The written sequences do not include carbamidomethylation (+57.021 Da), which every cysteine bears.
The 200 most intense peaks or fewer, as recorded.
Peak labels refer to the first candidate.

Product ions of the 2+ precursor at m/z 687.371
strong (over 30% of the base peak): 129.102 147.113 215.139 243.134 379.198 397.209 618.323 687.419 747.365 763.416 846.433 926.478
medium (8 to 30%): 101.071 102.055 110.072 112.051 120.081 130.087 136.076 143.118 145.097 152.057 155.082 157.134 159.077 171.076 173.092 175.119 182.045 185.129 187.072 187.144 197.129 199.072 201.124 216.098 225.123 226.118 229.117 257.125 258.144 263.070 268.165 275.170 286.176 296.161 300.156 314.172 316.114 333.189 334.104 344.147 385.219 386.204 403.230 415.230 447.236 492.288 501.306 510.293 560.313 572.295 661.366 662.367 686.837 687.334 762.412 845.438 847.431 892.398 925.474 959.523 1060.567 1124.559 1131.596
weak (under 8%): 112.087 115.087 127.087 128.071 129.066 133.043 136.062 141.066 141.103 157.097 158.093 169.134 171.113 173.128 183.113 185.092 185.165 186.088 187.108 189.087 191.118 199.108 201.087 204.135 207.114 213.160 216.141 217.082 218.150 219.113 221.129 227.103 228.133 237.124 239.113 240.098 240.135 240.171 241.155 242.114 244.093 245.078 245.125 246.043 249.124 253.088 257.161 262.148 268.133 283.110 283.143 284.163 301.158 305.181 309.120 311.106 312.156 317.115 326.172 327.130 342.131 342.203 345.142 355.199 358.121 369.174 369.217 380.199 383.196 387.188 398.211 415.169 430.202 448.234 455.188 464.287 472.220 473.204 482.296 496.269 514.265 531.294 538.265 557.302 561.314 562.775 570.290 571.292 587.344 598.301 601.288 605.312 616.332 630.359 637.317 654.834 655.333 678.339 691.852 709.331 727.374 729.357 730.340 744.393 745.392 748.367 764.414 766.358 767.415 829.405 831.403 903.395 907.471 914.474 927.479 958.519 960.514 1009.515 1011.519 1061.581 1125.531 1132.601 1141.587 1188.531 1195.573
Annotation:
| m/z | ion |
|---|---|
| 147.11 | y1 +K |
| 275.17 | y2 +Q |
| 403.23 | y3 +Q |
| 531.29 | y4 +Q |
| 618.32 | y5 +S |
| 747.37 | y6 +E |
| 846.43 | y7 +V |
| 959.52 | y8 +I |
| 1060.57 | y9 +T |
| 1131.60 | y10 +A |
| 243.13 | b2 +EL |
| 314.17 | b3 +A |
| 129.10 | y1-H2O |
| 130.09 | y1-NH3 |
| 257.16 | y2-H2O |
| 258.14 | y2-NH3 |
| 385.22 | y3-H2O |
| 386.20 | y3-NH3 |
| 514.27 | y4-NH3 |
| 601.29 | y5-NH3 |
| 729.36 | y6-H2O |
| 730.34 | y6-NH3 |
| 829.41 | y7-NH3 |
| 557.30 | y10-H2O(2+) |
| 225.12 | b2-H2O |
| 296.16 | b3-H2O |
| 397.21 | b4-H2O |
| 510.29 | b5-H2O |
| 102.06 | a1 |
| 215.14 | a2 |
| 286.18 | a3 |
| 327.13 | int ESQ-H2O |
| 342.20 | int IVE |
| 345.14 | int ESQ |
| 472.22 | int SQQQ |
| 101.07 | imm(Q) |
| 216.14 | a2+i |
| 398.21 | b4-H2O+i |
| 748.37 | y6+i |
| 847.43 | y7+i |
| 1132.60 | y10+i |
Interpretation: ELATIVESQQQK, high
Modified residues: none
Elemental formula: C58H100N16O22
Calculated mass: 1372.7198 Da
Cleavages seen: 10 of 11
Protein match: Mediator of RNA polymerase II transcription subunit 21 (kbp-2, Q8MNT1)
Residues: 151-162
Species: Caenorhabditis elegans
Measured neutral mass: 1372.727 Da
Order not shown by the fragments: E1-L2
Likely interfering peptide: ADEVITQDPVSAK, charge 2, m/z 686.85; its peaks: b2 187.07, y2 218.15, y3 305.18, b3 316.11, y5 501.31, y6 616.33, y7 744.39, y8 845.44, y9 958.52

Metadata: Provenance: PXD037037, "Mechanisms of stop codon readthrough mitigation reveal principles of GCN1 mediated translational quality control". The study's record names Caenorhabditis elegans and Homo sapiens. Digested with trypsin. The instrument was Q Exactive HF, and the fragmentation method was HCD.